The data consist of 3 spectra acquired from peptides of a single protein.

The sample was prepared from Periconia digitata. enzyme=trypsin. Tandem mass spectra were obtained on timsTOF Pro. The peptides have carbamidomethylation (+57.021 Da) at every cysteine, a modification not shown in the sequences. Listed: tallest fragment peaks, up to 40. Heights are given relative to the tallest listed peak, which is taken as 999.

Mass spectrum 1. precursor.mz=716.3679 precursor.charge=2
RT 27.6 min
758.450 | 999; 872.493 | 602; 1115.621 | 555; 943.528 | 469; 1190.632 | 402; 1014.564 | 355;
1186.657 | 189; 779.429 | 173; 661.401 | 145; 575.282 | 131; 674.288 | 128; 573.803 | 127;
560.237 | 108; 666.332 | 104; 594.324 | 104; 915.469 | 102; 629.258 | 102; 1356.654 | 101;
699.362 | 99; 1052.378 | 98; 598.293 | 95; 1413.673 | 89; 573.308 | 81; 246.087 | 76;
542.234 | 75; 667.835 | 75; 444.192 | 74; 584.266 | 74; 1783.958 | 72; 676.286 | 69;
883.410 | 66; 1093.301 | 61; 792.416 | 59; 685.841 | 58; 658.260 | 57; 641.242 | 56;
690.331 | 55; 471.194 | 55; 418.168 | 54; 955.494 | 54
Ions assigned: {"y6": 758.45, "y7": 872.49, "y10": 1115.62, "y8": 943.53, "y9": 1014.56, "y11": 1186.66, "y5": 661.40, "b7": 674.29, "b6": 560.24, "b2": 246.09, "b6-H2O": 542.23, "b5-H2O": 471.19, "b4": 418.17}
Possible identities:
- NMATAANPPLYLR | firm, 99%

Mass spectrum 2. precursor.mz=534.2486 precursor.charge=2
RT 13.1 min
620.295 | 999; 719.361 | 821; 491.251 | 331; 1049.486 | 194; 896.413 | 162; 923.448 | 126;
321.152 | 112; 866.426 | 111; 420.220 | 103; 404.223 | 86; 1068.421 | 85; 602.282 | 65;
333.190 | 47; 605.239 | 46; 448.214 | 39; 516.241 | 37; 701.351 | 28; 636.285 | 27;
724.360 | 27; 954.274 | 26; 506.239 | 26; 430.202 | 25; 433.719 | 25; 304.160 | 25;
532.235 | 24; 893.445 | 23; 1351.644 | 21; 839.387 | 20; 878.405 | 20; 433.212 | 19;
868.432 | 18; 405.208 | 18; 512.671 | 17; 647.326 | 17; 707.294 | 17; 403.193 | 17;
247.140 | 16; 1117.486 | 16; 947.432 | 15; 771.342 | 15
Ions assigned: {"y6": 620.30, "y7": 719.36, "y5": 491.25, "y9": 923.45, "y8": 866.43, "a5": 420.22, "y4": 404.22, "y6-H2O": 602.28, "y3": 333.19, "b5": 448.21, "y7-H2O": 701.35, "b5-H2O": 430.20, "y8++": 433.72, "internal GFV": 304.16, "internal FV": 247.14}
Possible identities:
- GSGFVESATGR | good, 90%

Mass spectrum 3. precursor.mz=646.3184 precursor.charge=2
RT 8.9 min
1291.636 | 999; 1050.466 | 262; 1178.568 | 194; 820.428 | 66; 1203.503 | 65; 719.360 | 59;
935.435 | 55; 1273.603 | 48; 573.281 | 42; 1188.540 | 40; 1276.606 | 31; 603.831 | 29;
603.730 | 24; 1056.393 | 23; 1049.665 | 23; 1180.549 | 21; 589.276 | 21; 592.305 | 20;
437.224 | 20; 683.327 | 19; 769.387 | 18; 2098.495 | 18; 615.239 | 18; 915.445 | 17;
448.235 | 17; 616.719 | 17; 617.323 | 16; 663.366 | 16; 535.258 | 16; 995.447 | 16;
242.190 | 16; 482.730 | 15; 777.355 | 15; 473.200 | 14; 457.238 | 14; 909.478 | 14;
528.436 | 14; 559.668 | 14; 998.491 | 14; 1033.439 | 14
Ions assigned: {"y10": 1050.47, "y11": 1178.57, "y8": 820.43, "y7": 719.36, "y9": 935.44, "b5": 573.28, "b7-H2O": 683.33, "b9": 915.45, "b2": 242.19, "b10-H2O": 998.49, "y10-NH3": 1033.44}
Possible identities:
- IKDDTGADVTTR | firm, 99%

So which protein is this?
K Homology domain-containing protein (PDIGIT_LOCUS11801, A0A9W4UNR5).

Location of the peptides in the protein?
IKDDTGADVTTR (149-160), NMATAANPPLYLR (168-180), GSGFVESATGR (277-287).

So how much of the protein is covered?
36/504 residues (7%).